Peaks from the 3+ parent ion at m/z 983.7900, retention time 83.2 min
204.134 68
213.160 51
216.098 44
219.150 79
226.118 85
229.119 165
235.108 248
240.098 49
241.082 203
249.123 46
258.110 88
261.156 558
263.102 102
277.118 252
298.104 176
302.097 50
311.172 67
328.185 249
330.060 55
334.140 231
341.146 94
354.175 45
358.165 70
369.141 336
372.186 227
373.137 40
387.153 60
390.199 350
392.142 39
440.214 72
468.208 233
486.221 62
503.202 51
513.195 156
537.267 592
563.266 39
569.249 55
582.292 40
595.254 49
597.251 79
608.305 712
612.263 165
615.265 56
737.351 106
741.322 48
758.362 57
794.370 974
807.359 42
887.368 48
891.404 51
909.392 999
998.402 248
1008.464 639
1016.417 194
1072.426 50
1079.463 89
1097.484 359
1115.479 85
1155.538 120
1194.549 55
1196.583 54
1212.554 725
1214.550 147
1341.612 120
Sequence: [Acetyl]-PNSQPDLVSWTGDSSTQPSMSKISDSR (tentative)
Observed mass: 2948.348 Da
Peak annotations: b3 +[Acetyl]-PNS 341.146 | b7 794.370 | a2 226.118

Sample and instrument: Sample details: organism: Bacillus sp. enzyme=trypsin.